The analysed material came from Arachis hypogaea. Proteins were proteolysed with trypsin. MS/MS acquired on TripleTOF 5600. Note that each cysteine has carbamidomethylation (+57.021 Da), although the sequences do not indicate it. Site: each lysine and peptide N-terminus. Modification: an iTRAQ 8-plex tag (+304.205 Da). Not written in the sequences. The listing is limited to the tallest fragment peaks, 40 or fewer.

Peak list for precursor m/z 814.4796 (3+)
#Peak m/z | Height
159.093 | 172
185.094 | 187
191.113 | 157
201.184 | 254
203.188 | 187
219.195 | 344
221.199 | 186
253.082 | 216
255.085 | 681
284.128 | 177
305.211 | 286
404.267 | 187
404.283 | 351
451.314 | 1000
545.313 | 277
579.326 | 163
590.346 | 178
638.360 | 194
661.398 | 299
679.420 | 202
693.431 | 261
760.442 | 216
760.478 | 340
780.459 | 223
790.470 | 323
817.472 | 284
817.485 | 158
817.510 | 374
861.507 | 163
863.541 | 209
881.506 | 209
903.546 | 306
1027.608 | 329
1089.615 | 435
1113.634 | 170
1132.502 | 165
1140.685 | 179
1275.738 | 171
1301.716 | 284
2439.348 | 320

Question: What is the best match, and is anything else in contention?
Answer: VWAVGPLLPDPEGLNQK (confidence 99%)

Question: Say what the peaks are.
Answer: 451.314 y1, 693.431 y3, 863.541 y5, 1089.615 y7, 545.313 y7^2, 1301.716 y9, 404.283 b1, 661.398 b3, 760.478 b4, 817.485 b5, 1027.608 b7, 159.093 imm W, 305.211 cleaved tag

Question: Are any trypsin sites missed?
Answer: Count: 0.